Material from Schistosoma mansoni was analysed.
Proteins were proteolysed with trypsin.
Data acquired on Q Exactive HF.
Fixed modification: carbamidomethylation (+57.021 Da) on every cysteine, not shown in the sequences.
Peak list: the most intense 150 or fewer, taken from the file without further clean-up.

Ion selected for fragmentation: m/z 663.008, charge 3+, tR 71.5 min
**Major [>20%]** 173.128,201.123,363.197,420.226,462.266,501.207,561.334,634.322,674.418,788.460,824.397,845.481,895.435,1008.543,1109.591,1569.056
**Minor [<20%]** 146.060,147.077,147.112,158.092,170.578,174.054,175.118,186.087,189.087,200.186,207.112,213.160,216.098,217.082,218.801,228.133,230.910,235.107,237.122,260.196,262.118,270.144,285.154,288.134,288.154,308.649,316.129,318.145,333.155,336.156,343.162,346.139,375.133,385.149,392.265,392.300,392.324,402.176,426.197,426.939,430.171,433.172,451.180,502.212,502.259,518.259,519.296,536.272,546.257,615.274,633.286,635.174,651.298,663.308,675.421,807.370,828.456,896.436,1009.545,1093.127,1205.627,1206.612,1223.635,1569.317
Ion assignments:
175.12 y1 +R
363.20 y3 +ST
462.27 y4 +V
561.33 y5 +V
674.42 y6 +L
788.46 y7 +N
845.48 y8 +G
1008.54 y9 +Y
1109.59 y10 +T
1223.64 y11 +N
201.12 b2 +SL
288.15 b3 +S
536.27 b5 +FT
651.30 b6 +D
158.09 y1-NH3
828.46 y8-NH3
1205.63 y11-H2O
1206.61 y11-NH3
270.14 b3-H2O
518.26 b5-H2O
633.29 b6-H2O
173.13 a2
189.09 int(ST)
207.11 int(SF-CO)
213.16 int(LV)
216.10 int(NT)
217.08 int(TD)
228.13 int(LN)
235.11 int(SF)
285.15 int(GNL)
318.15 int(SFT-H2O)
336.16 int(SFT)
343.16 int(DLN)
451.18 int(SFTD)
675.42 y6+i
1009.55 y9+i
Likeliest peptide: SLSFTDLNTYGNLVVSTR [0.99]
Formula: C87H139N23O30
Calculated mass: 1986.0058 Da
Cleavages seen: 14 of 17
Measured neutral mass: 1986.002 Da
Order not fixed by the main ion series: S1-L2, F4-T5, S16-T17